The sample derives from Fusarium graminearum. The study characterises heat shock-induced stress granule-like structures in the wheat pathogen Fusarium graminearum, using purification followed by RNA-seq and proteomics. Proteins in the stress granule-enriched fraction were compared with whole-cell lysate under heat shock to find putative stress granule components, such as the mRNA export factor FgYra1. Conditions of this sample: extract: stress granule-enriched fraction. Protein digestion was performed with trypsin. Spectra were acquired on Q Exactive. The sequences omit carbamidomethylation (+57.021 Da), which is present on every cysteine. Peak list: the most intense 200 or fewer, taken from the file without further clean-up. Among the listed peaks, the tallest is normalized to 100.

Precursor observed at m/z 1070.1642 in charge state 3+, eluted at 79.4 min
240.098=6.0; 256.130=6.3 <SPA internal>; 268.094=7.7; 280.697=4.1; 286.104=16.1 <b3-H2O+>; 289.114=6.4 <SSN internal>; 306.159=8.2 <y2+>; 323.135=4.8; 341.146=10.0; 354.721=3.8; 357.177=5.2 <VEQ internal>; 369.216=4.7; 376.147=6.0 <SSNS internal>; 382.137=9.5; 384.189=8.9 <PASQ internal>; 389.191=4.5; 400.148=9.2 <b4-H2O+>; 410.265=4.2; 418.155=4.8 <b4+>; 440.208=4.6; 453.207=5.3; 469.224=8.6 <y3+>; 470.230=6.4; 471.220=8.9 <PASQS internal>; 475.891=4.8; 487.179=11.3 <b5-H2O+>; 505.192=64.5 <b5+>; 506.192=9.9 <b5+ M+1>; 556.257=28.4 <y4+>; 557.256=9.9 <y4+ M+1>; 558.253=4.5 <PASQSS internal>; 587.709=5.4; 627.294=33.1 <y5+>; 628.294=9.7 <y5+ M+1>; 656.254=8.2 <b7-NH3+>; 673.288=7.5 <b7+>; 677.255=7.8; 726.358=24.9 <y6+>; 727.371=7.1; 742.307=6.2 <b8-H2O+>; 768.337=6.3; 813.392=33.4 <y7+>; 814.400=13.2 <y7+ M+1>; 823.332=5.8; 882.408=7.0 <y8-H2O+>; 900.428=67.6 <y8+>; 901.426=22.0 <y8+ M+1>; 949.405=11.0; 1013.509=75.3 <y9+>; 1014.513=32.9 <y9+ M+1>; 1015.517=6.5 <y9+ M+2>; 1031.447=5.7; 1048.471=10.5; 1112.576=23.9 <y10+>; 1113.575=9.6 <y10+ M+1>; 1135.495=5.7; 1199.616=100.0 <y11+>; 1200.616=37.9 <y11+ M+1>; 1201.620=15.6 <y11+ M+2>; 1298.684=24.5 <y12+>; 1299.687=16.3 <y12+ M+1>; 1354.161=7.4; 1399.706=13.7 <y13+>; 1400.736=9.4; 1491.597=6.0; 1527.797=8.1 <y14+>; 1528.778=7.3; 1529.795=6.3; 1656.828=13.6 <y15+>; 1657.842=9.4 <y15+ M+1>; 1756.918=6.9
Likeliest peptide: [+42.0106]-SSSNSPASQSSNNYVEQTVSVLSSVASYMR
Chance of being right: 99%
Elemental formula: C132H210N38O53S | Theoretical neutral mass: 3207.4626 Da | Error: +2.5 ppm | Backbone bonds with an ion: 17 of 29 | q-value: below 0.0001 | Species: Gibberella zeae | Residues the ladder does not order: S1-N4, P6-A7, S8-V15, M29-R30